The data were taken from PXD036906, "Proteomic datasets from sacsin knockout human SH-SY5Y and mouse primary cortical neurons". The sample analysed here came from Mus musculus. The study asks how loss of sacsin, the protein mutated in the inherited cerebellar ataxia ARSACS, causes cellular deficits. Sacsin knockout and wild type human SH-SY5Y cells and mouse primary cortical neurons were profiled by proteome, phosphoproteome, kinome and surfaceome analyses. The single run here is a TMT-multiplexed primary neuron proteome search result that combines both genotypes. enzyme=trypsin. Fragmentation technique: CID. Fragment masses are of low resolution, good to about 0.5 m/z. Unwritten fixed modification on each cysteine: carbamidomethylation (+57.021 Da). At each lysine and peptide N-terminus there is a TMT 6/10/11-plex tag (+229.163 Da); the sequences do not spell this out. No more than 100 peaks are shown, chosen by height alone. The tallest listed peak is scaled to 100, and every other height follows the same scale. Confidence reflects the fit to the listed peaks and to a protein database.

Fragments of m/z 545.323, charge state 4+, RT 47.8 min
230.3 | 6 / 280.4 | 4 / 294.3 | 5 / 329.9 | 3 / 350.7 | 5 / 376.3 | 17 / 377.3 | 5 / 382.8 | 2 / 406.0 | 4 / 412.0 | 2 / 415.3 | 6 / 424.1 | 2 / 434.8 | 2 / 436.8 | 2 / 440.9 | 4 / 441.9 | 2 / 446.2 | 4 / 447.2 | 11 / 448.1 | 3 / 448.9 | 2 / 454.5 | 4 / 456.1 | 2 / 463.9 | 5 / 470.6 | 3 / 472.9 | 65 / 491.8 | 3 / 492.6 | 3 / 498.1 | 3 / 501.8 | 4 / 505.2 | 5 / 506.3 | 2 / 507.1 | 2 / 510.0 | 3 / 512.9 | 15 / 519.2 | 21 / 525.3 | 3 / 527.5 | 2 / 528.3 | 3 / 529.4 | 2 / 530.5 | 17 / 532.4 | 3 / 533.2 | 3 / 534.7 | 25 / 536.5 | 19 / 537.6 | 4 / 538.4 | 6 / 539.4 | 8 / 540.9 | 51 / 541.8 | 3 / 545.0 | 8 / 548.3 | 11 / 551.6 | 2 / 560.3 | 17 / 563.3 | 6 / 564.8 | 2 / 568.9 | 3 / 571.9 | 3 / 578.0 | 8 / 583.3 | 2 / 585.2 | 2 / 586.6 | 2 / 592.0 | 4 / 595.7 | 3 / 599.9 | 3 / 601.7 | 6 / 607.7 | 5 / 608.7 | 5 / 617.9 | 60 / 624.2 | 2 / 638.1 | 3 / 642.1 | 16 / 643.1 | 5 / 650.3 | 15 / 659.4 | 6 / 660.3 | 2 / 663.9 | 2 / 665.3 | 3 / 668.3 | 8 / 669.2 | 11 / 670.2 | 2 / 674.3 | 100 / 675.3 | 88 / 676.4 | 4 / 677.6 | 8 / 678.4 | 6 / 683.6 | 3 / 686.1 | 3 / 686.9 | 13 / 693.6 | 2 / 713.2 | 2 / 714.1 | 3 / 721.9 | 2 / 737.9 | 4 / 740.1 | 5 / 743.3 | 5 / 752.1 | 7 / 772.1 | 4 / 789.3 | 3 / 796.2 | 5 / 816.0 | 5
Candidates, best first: {"KLEDDRSSLQTAK": 0.99}
Share of listed intensity explained: 30% | Bonds covered: 6 of 12 | Measured neutral mass: 2177.263 Da | Residues whose order the peaks leave open: K1-D4, R6-S8, L9-Q10
Annotation:
472.9  b4 2+
617.9  y9 2+
540.9  prec-H2O 4+
530.5  b5 2+
560.3  y8 2+
376.3  y1
447.2  y2
548.3  y3
578.0  b11 3+
377.3  y1 isotope
789.3  y5
448.1  y2 isotope